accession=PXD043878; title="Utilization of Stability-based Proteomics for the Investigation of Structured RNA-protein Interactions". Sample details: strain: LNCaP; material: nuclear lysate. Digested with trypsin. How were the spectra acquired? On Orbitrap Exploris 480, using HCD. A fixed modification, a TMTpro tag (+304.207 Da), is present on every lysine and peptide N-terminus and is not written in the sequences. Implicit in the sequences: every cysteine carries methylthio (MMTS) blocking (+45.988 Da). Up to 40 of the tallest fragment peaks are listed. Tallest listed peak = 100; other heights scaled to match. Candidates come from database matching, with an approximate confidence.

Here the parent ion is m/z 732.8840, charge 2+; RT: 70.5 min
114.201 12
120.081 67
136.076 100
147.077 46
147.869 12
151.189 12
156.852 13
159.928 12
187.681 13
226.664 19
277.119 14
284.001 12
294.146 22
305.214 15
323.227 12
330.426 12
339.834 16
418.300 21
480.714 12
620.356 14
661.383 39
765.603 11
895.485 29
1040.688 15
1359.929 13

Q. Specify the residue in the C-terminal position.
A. The residue is glutamine (Q).

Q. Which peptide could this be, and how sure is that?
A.
  LQDAYYIFQ [99%]

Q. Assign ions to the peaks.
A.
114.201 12 unassigned
120.081 67 immonium F
136.076 100 immonium Y
147.077 46 y1
147.869 12 unassigned
151.189 12 unassigned
156.852 13 unassigned
159.928 12 unassigned
187.681 13 unassigned
226.664 19 unassigned
277.119 14 y2-NH3
284.001 12 unassigned
294.146 22 y2
305.214 15 whole tag
323.227 12 unassigned
330.426 12 unassigned
339.834 16 unassigned
418.300 21 b1
480.714 12 unassigned
620.356 14 unassigned
661.383 39 b3
765.603 11 unassigned
895.485 29 b5
1040.688 15 unassigned
1359.929 13 unassigned

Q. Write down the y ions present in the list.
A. y1 and y2.

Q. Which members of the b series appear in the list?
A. b1, b3 and b5.

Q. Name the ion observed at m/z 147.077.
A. m/z 147.077 is due to y1, that is, the last residue (Q), charge 1+.

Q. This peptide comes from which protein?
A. Coatomer subunit epsilon (COPE, O14579), residues 198 to 206.